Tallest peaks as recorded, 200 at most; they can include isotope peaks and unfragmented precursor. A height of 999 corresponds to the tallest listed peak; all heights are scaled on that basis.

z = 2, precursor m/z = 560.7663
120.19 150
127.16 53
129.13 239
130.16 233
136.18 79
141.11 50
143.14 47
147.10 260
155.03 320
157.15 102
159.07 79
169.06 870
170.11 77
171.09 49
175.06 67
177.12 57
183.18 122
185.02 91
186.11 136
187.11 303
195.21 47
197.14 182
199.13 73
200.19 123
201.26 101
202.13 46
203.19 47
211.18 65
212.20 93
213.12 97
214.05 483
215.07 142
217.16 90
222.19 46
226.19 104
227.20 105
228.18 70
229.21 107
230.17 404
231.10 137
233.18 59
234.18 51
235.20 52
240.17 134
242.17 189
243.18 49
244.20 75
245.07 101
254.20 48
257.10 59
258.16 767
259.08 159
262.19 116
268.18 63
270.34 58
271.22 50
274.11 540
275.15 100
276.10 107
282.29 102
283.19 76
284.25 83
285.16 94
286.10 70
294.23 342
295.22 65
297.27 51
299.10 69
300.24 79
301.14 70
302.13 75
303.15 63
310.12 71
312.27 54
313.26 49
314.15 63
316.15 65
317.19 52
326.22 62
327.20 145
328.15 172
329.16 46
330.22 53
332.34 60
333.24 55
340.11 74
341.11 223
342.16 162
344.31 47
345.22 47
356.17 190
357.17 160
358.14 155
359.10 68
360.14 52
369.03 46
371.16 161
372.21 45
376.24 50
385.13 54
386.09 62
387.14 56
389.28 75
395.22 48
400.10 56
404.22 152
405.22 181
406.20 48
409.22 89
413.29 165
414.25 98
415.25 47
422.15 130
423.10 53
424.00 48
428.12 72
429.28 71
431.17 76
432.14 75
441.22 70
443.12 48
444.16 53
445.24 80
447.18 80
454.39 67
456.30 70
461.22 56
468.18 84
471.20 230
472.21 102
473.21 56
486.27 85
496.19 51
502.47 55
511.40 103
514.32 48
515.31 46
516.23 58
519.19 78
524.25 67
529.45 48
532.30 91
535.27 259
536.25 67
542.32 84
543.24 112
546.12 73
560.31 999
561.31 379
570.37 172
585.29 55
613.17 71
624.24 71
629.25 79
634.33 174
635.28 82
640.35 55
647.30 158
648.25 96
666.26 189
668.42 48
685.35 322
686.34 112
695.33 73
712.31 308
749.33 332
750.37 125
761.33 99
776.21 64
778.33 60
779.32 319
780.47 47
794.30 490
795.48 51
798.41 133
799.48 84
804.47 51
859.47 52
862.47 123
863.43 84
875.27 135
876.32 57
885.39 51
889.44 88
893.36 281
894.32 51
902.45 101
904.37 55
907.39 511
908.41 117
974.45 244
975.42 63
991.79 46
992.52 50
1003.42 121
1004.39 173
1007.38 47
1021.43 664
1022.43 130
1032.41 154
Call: VNLFTDFDK and a sodium ion in place of a proton (+21.982 Da), position not fixed by the fragments - 90%
Observed mass: 1119.518 Da
Fragment ions: y8 (1021.43); y4²⁺ (274.11); y7 (907.39); y6 (794.30); b2 (214.05); b6 (712.31); y1 (147.10); b8 (974.45); b2-NH3 (197.14); y8-NH3 (1004.39); y5 (647.30); b3 (327.20); a2 (186.11); y8 iso1 (1022.43); y8-H2O (1003.42); y7 iso1 (908.41); y2 (262.19); y2-NH3 (245.07); y3 (409.22); y5-H2O (629.25); y4 (546.12); b3-NH3 (310.12); a3 (299.10); b8 iso1 (975.42); b7 (859.47); y6 iso1 (795.48)

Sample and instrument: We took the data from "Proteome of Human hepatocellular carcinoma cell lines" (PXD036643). Taxonomy: Homo sapiens. Cells lysed in T-PER with sonication, FASP trypsin digestion, high-pH reversed-phase tip fractionation into six fractions; nanoLC C18 80-min gradient on Orbitrap Fusion Lumos, DDA with HCD and ion-trap MS2. The proteins underwent trypsin digestion. Fragmentation was carried out by HCD. The fragment scans are low resolution (about ±0.5 m/z).